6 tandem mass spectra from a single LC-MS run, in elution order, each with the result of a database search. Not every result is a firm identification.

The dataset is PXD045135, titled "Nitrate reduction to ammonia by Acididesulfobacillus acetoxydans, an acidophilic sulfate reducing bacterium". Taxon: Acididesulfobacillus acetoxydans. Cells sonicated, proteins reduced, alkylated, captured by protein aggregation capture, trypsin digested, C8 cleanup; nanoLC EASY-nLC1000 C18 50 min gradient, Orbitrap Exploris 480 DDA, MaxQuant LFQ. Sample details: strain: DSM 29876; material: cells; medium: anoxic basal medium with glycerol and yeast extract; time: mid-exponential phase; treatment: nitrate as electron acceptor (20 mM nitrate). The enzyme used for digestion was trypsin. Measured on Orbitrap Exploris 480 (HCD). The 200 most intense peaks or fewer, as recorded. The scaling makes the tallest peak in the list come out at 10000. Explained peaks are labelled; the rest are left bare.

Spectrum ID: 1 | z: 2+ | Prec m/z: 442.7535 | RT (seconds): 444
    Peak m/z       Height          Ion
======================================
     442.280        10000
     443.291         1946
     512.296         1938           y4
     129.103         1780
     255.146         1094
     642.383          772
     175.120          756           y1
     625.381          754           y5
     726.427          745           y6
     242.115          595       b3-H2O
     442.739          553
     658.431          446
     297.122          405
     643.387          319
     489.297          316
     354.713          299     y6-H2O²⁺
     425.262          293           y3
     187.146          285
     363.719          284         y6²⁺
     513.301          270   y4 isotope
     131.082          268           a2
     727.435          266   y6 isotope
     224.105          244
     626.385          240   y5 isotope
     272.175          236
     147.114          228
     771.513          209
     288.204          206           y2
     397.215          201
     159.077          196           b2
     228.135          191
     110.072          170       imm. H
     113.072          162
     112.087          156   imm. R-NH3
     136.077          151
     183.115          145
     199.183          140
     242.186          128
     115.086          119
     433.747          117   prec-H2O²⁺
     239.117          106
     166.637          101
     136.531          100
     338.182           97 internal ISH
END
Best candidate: GTTISHLR
Reliability: 99%
Taxon: Acididesulfobacillus acetoxydans

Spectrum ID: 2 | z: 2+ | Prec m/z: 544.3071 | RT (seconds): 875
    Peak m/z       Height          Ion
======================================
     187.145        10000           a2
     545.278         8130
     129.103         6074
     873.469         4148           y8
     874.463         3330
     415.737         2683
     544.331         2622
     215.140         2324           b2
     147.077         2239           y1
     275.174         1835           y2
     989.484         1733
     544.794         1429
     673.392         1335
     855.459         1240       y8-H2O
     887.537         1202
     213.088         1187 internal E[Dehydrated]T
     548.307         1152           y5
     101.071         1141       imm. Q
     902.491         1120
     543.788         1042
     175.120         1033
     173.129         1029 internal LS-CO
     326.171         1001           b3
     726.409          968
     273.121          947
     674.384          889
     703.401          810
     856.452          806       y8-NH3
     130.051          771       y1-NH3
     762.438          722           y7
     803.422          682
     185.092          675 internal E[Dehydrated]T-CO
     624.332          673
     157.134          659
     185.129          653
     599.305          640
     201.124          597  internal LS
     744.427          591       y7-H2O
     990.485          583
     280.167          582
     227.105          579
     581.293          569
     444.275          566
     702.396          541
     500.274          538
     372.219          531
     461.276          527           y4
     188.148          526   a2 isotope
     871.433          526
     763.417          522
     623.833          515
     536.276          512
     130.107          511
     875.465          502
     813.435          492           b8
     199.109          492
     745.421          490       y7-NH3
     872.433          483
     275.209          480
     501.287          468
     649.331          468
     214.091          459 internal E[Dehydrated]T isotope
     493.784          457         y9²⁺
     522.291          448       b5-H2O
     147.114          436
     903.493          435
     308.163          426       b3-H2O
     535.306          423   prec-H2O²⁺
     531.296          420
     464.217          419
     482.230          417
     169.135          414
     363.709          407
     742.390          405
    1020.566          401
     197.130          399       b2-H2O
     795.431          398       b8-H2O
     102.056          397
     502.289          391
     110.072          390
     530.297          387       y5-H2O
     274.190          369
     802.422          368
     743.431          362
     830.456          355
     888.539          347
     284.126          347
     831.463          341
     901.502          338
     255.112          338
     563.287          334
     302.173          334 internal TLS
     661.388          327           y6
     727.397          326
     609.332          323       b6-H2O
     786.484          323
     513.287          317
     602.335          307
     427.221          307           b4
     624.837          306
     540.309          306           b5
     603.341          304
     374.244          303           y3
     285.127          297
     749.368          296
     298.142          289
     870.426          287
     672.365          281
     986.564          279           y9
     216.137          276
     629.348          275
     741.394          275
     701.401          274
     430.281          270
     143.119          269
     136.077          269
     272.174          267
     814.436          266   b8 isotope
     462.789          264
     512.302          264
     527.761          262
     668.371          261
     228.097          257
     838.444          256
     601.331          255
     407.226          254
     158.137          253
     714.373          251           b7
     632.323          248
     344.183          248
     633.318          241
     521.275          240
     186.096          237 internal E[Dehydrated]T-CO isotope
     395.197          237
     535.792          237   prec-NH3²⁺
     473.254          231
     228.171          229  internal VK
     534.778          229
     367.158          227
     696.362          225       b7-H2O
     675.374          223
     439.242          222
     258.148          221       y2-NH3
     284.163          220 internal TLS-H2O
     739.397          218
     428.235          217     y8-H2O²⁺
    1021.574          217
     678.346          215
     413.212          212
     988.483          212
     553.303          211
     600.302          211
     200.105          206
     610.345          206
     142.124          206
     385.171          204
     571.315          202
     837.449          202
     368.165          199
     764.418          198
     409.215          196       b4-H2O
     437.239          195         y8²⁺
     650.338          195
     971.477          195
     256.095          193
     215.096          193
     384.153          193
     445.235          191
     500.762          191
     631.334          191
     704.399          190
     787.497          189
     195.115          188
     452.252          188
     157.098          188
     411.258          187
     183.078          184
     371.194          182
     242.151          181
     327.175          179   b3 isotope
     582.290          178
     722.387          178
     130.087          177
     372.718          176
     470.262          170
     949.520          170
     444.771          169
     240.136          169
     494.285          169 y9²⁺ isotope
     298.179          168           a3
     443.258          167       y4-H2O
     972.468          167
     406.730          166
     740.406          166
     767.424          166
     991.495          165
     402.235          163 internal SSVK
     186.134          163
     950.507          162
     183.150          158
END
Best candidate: TLE[Dehydrated]TLSSVKQ
Reliability: 85%
Alternative assignments: TLET[Dehydrated]LSSVKQ (prob. 5%)
The peaks do not settle the modification site.
Taxon: Acididesulfobacillus acetoxydans

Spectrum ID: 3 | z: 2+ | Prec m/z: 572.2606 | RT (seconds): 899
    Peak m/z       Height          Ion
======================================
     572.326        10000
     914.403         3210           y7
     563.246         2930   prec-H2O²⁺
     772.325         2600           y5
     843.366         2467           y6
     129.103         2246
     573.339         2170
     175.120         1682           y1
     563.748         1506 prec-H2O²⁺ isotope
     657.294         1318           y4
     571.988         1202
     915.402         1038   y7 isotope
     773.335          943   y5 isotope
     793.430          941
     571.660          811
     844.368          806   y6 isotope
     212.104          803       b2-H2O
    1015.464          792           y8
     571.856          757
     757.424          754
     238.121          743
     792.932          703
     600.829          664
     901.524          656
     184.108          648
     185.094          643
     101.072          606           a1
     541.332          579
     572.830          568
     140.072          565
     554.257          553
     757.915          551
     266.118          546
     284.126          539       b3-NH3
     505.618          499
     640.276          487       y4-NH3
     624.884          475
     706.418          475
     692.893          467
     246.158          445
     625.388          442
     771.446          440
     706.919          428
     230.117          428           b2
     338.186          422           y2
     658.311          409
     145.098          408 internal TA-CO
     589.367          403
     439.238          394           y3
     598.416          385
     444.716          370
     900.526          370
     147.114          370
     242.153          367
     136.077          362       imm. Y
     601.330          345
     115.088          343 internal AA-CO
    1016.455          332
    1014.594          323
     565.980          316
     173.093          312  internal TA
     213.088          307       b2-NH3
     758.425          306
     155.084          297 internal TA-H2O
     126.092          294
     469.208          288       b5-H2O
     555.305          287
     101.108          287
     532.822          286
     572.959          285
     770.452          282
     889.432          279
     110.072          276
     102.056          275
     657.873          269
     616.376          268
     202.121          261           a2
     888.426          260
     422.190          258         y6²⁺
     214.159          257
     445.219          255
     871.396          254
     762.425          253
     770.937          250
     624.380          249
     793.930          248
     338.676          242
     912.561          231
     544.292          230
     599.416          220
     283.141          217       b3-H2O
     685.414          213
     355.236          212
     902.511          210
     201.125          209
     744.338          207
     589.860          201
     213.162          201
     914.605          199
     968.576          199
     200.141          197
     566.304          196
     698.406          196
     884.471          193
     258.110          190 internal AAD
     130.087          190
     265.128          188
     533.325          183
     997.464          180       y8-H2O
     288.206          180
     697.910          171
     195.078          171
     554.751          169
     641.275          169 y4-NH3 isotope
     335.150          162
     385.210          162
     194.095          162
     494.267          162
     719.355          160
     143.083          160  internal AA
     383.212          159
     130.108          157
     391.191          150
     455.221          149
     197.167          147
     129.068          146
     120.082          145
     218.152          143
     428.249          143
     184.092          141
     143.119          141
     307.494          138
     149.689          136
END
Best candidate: QTAADW[Dioxidation]TYR
Reliability: 90%
Taxon: Acididesulfobacillus acetoxydans

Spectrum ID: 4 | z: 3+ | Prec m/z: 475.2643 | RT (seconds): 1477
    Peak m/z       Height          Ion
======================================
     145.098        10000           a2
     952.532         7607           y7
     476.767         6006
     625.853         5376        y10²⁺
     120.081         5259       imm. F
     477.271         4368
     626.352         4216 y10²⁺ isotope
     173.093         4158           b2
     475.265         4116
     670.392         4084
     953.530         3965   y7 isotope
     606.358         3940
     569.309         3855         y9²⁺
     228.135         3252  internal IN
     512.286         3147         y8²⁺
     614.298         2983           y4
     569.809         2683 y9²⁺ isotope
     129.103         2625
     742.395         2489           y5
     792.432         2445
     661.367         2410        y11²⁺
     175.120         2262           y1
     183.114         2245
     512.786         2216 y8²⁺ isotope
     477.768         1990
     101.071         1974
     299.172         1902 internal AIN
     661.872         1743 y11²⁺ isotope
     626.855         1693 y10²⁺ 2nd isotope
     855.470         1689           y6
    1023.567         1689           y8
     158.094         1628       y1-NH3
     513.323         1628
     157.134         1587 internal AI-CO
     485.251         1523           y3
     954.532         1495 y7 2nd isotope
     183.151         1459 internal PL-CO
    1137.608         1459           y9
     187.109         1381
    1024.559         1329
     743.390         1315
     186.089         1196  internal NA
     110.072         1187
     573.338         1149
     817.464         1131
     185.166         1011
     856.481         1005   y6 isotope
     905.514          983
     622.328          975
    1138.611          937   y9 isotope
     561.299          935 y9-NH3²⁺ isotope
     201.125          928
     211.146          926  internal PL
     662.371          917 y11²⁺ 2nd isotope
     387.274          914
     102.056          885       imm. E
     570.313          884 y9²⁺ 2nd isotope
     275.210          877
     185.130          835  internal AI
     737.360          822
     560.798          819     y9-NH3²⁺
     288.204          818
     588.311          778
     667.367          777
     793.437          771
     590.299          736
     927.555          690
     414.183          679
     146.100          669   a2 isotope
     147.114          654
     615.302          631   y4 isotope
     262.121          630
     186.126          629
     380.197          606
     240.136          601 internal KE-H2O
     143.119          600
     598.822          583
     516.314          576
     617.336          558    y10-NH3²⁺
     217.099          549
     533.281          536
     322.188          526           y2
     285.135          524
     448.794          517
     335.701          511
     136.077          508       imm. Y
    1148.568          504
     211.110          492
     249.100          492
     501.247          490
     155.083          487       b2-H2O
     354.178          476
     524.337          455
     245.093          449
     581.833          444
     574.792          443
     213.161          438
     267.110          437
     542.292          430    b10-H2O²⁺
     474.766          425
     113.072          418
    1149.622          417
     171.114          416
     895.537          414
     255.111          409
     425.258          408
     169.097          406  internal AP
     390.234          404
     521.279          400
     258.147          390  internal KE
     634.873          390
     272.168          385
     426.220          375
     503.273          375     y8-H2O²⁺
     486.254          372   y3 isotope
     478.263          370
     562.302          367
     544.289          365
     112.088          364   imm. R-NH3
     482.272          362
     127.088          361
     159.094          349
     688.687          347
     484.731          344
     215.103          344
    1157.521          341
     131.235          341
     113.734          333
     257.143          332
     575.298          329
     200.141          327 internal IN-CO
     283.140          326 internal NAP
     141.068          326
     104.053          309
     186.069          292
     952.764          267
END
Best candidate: TAINAPLKEYFR isolated at M+1
Reliability: 99%
Taxon: Acididesulfobacillus acetoxydans

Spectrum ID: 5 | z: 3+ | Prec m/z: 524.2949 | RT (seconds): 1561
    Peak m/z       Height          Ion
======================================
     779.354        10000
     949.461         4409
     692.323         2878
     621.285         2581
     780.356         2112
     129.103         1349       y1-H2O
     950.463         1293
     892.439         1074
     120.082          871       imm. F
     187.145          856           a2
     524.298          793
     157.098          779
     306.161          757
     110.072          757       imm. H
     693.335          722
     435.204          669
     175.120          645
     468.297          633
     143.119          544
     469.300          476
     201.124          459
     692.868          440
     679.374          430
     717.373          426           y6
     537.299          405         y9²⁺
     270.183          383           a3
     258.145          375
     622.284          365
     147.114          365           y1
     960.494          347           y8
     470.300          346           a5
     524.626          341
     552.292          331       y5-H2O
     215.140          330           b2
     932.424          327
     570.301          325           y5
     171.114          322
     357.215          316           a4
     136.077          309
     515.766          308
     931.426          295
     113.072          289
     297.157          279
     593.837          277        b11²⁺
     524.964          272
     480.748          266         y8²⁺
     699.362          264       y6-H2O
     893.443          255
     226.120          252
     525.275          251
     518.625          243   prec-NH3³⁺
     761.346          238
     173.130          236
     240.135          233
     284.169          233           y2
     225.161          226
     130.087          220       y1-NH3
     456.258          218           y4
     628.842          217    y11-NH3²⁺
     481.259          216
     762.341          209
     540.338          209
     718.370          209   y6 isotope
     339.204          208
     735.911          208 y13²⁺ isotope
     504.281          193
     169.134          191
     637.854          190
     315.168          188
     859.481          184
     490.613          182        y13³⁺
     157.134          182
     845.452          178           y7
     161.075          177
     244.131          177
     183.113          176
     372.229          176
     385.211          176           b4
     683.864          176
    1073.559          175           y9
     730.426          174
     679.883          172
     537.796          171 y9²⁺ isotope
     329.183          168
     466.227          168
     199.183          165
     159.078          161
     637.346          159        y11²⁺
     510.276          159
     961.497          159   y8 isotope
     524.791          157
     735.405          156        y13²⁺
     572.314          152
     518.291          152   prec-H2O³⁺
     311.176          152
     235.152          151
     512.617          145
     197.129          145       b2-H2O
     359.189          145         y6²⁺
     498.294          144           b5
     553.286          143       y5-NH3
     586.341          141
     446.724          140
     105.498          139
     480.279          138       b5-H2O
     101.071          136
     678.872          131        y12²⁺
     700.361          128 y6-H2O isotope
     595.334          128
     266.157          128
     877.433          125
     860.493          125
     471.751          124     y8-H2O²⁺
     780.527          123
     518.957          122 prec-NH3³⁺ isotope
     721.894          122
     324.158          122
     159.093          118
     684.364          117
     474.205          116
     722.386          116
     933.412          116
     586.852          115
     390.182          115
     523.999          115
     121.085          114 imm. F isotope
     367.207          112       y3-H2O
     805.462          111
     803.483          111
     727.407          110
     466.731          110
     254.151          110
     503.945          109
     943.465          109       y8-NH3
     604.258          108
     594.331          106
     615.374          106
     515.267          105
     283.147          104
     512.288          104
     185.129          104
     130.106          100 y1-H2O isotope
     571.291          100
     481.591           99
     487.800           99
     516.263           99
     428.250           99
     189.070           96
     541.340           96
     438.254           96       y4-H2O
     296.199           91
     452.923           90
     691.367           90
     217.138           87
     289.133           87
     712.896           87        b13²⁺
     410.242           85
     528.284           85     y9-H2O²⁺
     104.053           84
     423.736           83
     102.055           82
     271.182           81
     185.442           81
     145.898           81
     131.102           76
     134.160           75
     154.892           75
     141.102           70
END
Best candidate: TLT[Dehydrated]SLIDKFNATHK
Reliability: 75%
Alternative assignments: TLTS[Dehydrated]LIDKFNATHK (prob. 15%)
The peaks do not settle the modification site.
Taxon: Acididesulfobacillus acetoxydans

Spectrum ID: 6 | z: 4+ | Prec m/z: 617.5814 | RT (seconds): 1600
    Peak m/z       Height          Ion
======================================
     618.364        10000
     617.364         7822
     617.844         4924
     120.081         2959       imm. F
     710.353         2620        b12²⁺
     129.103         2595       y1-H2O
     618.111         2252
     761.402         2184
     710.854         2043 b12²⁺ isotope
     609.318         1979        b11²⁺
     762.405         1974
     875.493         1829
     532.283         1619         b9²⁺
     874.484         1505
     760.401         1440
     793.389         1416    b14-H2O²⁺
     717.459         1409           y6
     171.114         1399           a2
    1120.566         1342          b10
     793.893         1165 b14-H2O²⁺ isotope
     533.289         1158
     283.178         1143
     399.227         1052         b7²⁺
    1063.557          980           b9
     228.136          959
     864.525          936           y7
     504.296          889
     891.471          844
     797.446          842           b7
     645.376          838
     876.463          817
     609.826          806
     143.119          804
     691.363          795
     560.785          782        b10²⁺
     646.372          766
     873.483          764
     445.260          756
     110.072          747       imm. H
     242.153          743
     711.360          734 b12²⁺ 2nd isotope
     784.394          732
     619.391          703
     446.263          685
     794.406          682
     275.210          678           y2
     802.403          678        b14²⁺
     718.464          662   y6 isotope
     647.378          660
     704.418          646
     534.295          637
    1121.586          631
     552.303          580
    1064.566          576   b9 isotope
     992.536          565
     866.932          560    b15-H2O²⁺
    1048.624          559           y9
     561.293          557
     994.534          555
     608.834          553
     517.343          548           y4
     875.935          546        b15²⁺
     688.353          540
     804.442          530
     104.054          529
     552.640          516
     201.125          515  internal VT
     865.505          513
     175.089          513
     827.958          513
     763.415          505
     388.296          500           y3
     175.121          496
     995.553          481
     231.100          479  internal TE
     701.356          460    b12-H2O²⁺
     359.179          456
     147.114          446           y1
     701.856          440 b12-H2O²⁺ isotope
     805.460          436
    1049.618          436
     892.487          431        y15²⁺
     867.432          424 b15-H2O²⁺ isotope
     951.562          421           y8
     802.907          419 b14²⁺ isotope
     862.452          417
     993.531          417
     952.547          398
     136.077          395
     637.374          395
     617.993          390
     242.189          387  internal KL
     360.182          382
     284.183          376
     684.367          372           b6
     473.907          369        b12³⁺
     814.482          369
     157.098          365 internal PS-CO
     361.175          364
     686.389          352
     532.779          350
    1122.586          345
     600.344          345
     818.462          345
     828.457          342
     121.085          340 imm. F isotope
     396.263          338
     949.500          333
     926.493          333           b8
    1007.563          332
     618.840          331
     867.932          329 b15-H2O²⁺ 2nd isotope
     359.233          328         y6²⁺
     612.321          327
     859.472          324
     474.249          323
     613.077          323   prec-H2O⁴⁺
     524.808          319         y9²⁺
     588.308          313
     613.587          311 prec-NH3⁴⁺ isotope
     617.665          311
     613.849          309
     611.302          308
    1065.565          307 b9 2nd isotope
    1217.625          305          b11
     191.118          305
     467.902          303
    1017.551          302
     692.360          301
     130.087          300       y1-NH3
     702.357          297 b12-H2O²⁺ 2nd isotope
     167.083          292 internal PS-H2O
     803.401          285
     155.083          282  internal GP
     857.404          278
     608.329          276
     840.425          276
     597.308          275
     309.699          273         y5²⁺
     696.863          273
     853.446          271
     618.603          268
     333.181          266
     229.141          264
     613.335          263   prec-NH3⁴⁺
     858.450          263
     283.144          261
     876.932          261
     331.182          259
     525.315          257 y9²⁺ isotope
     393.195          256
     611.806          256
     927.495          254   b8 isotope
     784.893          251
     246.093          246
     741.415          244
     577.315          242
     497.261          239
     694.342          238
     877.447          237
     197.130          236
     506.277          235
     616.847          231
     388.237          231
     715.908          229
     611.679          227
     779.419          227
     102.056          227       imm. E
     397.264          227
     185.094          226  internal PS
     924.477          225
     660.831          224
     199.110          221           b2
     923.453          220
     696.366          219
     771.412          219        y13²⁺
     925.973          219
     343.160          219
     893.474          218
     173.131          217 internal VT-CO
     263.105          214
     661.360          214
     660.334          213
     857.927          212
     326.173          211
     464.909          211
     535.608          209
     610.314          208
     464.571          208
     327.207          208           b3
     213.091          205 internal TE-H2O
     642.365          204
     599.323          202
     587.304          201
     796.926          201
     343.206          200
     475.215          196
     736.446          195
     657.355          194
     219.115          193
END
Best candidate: TPKLDELEHGPW[Oxidation]PSFVTEIKK
Reliability: 90%
Taxon: Acididesulfobacillus acetoxydans